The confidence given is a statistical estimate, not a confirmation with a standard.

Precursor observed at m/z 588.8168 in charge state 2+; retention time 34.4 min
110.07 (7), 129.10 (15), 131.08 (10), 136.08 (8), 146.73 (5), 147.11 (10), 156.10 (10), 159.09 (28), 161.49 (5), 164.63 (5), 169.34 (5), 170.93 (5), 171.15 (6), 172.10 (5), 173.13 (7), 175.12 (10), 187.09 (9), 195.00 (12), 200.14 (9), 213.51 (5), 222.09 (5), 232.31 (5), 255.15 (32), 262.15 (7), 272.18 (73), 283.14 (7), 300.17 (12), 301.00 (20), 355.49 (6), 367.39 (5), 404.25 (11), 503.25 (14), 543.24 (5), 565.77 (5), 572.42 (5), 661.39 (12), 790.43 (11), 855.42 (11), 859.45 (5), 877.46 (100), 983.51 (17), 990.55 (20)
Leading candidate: WISEGK(lac)GSIK (90%)
Chemical formula: C53H85N13O17; Calculated monoisotopic mass: 1175.6186 Da; Error: +0.3 ppm; Source protein: Apolipophorins (LOC113210405, A0A9C6UD72); Residues: 1637-1646; Observed mass: 1175.619 Da; Order taken from the database: G5-K6, G7-I9
Peak labels: 129.10 (y1-H2O) | 147.11 (y1) | 159.09 (imm W) | 272.18 (a2) | 300.17 (b2) | 404.25 (y4) | 661.39 (y6) | 790.43 (y7) | 859.45 (y8-H2O) | 877.46 (y8) | 990.55 (y9)

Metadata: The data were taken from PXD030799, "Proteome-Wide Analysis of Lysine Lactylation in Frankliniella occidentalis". Species sampled: Frankliniella sp. BIOUG14947-G11. Sample details: material: whole insect; extract: anti-lactyllysine immunoaffinity enrichment. The peptides result from digestion with trypsin. Tandem mass spectra were obtained on Q Exactive HF by means of HCD fragmentation.